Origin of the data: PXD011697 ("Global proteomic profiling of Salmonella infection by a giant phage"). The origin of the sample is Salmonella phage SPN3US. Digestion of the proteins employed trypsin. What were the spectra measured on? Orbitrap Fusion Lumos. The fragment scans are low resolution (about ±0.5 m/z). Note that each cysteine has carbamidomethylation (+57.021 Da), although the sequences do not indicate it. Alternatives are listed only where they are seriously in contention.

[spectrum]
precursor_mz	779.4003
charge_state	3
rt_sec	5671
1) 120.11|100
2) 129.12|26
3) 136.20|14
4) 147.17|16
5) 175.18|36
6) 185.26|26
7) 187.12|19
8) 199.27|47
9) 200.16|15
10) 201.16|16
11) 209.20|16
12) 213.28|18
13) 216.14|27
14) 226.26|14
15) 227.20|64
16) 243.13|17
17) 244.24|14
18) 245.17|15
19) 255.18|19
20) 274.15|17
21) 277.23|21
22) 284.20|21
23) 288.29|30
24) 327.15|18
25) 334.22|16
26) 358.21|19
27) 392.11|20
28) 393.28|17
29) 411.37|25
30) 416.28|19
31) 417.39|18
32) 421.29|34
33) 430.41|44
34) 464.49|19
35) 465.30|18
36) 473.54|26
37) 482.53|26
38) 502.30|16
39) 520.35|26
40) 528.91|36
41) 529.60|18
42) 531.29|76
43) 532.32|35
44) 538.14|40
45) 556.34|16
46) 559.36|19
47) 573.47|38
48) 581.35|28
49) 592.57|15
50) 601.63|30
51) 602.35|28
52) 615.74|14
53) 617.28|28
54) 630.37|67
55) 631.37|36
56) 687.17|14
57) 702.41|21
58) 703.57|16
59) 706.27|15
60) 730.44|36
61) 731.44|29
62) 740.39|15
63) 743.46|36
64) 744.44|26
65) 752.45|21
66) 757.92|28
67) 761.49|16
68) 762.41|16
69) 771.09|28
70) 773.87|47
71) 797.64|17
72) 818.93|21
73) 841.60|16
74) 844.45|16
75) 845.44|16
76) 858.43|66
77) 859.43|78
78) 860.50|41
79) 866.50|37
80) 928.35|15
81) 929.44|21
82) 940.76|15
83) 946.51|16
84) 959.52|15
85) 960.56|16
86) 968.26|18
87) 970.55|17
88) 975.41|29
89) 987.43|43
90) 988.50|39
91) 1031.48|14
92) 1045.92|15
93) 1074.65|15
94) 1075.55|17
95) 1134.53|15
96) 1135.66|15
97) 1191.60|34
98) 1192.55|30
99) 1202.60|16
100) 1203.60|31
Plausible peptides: {"[+42.0106]-LAGHPVIESQAGFEDLVNELR": "likely"}
Precursor neutral mass: 2335.179 Da
Assigned peaks: y1 175.18, y2 288.29, y4 531.29, y5 630.37, y6 743.46, y7 858.43, y8 987.43, y9 1134.53, y10 1191.60, b2 227.20, b3 284.20, b4 421.29, b6 617.28, b7 730.44, b8 859.43, b8^2 430.41, b9 946.51, b10 1074.65, b10^2 538.14, b11^2 573.47, b12 1202.60, b15^2 797.64, b18^2 960.56, b10-18^2 528.91, a2 199.27, a7 702.41, y3^2 or b2-18 209.20, immonium F 120.11, y4 M+1 532.32, y5 M+1 631.37, y10 M+1 1192.55